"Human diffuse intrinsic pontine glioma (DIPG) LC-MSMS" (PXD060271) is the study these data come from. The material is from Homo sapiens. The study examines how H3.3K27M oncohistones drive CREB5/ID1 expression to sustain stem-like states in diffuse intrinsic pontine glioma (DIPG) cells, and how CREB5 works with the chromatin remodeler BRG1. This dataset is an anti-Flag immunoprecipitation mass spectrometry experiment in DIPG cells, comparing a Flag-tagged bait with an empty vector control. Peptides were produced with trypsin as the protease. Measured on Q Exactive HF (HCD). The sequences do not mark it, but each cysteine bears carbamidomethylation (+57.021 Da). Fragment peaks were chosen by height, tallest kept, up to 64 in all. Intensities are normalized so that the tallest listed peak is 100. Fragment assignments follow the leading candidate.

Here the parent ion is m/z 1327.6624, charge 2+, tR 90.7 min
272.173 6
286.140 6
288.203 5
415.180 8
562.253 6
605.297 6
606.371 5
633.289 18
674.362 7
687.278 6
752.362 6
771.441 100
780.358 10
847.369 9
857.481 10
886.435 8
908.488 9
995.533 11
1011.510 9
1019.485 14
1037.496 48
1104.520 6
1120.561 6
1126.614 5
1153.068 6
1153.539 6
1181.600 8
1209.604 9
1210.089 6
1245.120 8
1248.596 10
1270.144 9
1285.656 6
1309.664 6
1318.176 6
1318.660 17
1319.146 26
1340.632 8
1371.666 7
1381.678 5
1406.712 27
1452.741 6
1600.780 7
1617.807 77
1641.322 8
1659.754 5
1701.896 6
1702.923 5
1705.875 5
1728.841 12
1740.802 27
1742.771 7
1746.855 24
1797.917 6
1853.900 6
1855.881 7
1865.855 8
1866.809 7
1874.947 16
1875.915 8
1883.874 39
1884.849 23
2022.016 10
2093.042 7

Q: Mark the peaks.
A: 771.441 (y7) | 995.533 (y9 +SH) | 1181.600 (y11 +GE) | 1309.664 (y12 +Q) | 1406.712 (y13 +P) | 1617.807 (y15 +PN) | 1746.855 (y16 +E) | 1874.947 (y17 +K) | 2022.016 (y18 +F) | 1011.510 (y18^2) | 2093.042 (y19 +A) | 1120.561 (y20^2 +F) | 1270.144 (y23^2 +GIE) | 286.140 (b3 +DGI) | 415.180 (b4 +E) | 562.253 (b5 +F) | 633.289 (b6 +A) | 780.358 (b7 +F) | 1037.496 (b9 +KE) | 1248.596 (b11 +PN) | 1659.754 (b15) | 1883.874 (b17 +SH) | 1209.604 (b22^2) | 1245.120 (b23^2 +A) | 752.362 (y14-17^2) | 1600.780 (y15-17) | 1728.841 (y16-18) | 1019.485 (b9-18) | 1865.855 (b17-18) | 605.297 (a6) | 1318.660 (precursor-18^2) | 1319.146 (precursor-17^2)

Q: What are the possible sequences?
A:
- DGIEFAFKEPNPQGESHPPLNLAF (confidence 0.99)

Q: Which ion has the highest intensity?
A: m/z 771.441: y7, the last 7 residues (PPLNLAF), charge 1+.